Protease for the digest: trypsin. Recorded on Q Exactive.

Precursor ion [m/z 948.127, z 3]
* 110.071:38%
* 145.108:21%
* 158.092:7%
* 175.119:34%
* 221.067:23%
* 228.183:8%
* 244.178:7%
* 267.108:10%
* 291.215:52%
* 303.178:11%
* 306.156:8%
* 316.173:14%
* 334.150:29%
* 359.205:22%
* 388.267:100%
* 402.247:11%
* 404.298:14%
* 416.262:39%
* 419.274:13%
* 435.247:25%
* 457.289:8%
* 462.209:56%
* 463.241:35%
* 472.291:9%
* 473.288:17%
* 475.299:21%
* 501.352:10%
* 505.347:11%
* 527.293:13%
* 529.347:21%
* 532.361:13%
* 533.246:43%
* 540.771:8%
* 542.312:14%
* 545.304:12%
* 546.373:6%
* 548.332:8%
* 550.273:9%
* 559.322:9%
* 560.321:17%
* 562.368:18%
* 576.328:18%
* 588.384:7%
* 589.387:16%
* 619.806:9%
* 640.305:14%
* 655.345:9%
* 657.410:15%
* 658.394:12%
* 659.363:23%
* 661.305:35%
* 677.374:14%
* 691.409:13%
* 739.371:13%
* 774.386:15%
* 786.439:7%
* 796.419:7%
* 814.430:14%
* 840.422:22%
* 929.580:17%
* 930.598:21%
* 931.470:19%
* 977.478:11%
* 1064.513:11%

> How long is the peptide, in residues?
Its length is 25 residues.

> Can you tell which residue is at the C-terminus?
R, that is, arginine.

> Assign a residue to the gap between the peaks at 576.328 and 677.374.
The separation is 101.046, consistent with threonine (T) at residue mass 101.048.

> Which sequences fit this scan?
[+144.1021]-GNFLTHHETGVAGANQSHTVYSQSR - secure

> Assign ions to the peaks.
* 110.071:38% imm. H
* 145.108:21% tag ion
* 158.092:7% y1-17
* 175.119:34% y1
* 221.067:23% unknown
* 228.183:8% unknown
* 244.178:7% unknown
* 267.108:10% unknown
* 291.215:52% unknown
* 303.178:11% unknown
* 306.156:8% unknown
* 316.173:14% b2
* 334.150:29% unknown
* 359.205:22% unknown
* 388.267:100% unknown
* 402.247:11% unknown
* 404.298:14% unknown
* 416.262:39% unknown
* 419.274:13% unknown
* 435.247:25% a3
* 457.289:8% unknown
* 462.209:56% unknown
* 463.241:35% b3
* 472.291:9% unknown
* 473.288:17% unknown
* 475.299:21% unknown
* 501.352:10% unknown
* 505.347:11% unknown
* 527.293:13% unknown
* 529.347:21% unknown
* 532.361:13% unknown
* 533.246:43% unknown
* 540.771:8% b8^2
* 542.312:14% unknown
* 545.304:12% unknown
* 546.373:6% unknown
* 548.332:8% a4
* 550.273:9% unknown
* 559.322:9% unknown
* 560.321:17% unknown
* 562.368:18% unknown
* 576.328:18% b4
* 588.384:7% unknown
* 589.387:16% unknown
* 619.806:9% b10^2
* 640.305:14% y5
* 655.345:9% unknown
* 657.410:15% unknown
* 658.394:12% unknown
* 659.363:23% b5-18
* 661.305:35% unknown
* 677.374:14% b5
* 691.409:13% unknown
* 739.371:13% y6
* 774.386:15% unknown
* 786.439:7% a6
* 796.419:7% b6-18
* 814.430:14% b6
* 840.422:22% y7
* 929.580:17% unknown
* 930.598:21% unknown
* 931.470:19% unknown
* 977.478:11% y8
* 1064.513:11% y9

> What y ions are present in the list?
y1, y5, y6, y7, y8 and y9.